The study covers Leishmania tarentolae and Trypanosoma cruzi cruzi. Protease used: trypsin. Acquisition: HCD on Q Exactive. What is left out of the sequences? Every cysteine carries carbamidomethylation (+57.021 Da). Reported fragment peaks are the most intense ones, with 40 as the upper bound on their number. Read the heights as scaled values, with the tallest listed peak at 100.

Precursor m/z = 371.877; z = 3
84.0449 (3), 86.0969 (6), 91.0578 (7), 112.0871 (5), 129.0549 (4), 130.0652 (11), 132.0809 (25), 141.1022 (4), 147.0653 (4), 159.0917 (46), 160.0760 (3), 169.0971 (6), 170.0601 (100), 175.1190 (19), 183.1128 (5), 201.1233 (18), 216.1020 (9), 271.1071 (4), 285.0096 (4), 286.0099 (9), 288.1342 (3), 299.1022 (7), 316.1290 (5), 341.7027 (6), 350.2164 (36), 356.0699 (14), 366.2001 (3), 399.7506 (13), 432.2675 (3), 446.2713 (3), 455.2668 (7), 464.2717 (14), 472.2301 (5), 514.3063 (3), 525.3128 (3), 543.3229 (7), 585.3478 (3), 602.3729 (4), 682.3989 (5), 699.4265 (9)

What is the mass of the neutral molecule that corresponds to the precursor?
Take the m/z, subtract 1.00728, multiply what remains by 3, and you get 1112.609 Da.

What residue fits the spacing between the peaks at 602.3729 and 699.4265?
The separation is 97.0536, consistent with proline (P) at residue mass 97.0528.

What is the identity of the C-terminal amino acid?
R = arginine.

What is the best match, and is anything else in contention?
WEVPAVTRR
Est. probability: 99%

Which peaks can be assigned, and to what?
immonium E-H2O at 84.0449, immonium R-NH3 at 112.0871, internal PA-CO at 141.1022, immonium W at 159.0917, internal PA at 169.0971, y1 at 175.1190, internal VT-H2O at 183.1128, internal VT at 201.1233, a2 at 288.1342, b2 at 316.1290, y6-NH3^2 at 341.7027, y6^2 at 350.2164, precursor-NH3^3 at 366.2001, y7^2 at 399.7506, y3 at 432.2675, y8-H2O^2 at 455.2668, y8^2 at 464.2717, y4-NH3 at 514.3063, internal PAVTR at 525.3128, y5-NH3 at 585.3478, y5 at 602.3729, y6-NH3 at 682.3989, y6 at 699.4265

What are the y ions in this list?
y1, y3, y5, y6, y7 and y8.

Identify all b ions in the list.
b2.